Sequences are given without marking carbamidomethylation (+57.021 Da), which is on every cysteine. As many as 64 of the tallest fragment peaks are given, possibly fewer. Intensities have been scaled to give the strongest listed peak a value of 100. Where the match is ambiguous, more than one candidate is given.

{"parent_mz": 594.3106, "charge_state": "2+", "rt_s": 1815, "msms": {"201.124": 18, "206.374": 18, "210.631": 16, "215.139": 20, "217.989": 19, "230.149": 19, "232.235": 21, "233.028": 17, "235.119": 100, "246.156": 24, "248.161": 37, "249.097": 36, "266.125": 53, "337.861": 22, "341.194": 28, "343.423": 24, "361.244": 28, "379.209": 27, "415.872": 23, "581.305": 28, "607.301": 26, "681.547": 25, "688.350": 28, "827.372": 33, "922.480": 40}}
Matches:
- HQLTTMDLTK: confident
Mass error: +4.2 ppm; Explained intensity: 38%; Cleavages seen: 5 of 9; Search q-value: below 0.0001; From protein: Basal body component (LMXM_24_2180, E9AX64); Species: Leishmania mexicana; Measured neutral mass: 1186.607 Da; Stretches of unproven order: H1-Q2, M6-D7, T9-K10
Marked peaks:
y2	248.16
y3	361.24
b2	266.13
b3	379.21
b5	581.31
b7	827.37
y2-H2O	230.15
b2-NH3	249.10
int LT	215.14

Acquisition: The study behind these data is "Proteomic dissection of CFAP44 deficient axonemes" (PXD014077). Sample from Leishmania mexicana MHOM/GT/2001/U1103. The sample: strain: MHOM/GT/2001/U1103 Cas9 T7; material: flagellar skeletons (axonemes) of promastigotes; genotype: parental (Cas9 T7); extract: detergent- and salt-insoluble flagellar skeleton fraction. The proteins were cleaved with trypsin. Run on Q Exactive, fragmented with HCD.